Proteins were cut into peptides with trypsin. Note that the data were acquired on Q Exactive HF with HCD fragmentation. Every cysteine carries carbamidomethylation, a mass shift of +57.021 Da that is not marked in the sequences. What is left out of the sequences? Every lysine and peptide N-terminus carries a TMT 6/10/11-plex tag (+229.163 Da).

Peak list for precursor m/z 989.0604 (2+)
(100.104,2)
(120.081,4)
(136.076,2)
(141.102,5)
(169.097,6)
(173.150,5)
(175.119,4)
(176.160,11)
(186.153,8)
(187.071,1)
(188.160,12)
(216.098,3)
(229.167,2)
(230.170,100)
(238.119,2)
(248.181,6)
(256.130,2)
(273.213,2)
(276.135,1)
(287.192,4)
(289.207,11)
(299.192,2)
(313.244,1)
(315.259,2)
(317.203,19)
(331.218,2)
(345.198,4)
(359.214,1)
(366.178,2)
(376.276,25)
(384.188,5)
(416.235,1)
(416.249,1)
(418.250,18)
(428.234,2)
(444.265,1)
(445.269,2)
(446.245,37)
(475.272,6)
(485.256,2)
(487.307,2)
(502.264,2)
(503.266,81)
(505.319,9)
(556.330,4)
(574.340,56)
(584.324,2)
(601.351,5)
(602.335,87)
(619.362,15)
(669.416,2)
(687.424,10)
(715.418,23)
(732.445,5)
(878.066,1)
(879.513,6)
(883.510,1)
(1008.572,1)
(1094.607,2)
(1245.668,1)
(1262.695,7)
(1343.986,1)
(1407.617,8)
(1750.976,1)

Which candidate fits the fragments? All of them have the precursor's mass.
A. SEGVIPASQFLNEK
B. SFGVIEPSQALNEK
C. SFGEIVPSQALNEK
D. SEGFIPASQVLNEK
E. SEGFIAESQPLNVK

Answer: A

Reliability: 99%
Ions assigned: 376.28 -> y1; 505.32 -> y2; 619.36 -> y3; 732.45 -> y4; 879.51 -> y5; 1094.61 -> y7; 1262.70 -> y9; 317.20 -> b1; 446.25 -> b2; 503.27 -> b3; 602.34 -> b4; 715.42 -> b5; 883.51 -> b7; 1245.67 -> b10; 487.31 -> y2-H2O; 601.35 -> y3-H2O; 428.23 -> b2-H2O; 485.26 -> b3-H2O; 584.32 -> b4-H2O; 289.21 -> a1; 418.25 -> a2; 475.27 -> a3; 574.34 -> a4; 687.42 -> a5; 141.10 -> int PA-CO; 169.10 -> int PA; 187.07 -> int EG; 216.10 -> int SQ; 238.12 -> int PAS-H2O; 256.13 -> int PAS; 276.14 -> int QF; 384.19 -> int PASQ; 120.08 -> immonium F; 230.17 -> intact tag